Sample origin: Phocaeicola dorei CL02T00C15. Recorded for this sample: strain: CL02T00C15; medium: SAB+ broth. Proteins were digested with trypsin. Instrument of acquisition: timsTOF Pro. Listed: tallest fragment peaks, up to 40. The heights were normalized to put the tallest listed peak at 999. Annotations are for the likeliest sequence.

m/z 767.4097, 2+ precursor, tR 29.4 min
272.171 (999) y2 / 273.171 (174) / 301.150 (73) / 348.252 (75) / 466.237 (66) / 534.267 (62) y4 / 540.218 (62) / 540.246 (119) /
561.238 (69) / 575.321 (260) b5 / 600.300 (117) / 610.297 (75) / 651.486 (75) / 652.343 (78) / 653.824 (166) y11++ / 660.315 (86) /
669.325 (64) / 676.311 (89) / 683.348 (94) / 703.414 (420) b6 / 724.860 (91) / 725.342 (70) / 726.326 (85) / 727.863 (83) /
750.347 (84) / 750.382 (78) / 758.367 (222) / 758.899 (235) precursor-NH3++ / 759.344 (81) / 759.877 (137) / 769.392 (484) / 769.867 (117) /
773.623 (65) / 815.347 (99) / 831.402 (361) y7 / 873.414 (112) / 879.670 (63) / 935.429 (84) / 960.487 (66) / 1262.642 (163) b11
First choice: KVFAEKPAEFDPR
Reliability: fairly confident, 90%
PTMs: none | Chemical formula: C71H108N18O20 | Theoretical neutral mass: 1532.7987 Da | Precursor mass error: +4.0 ppm | Matched intensity: 44% | Bonds covered: 5 of 12 | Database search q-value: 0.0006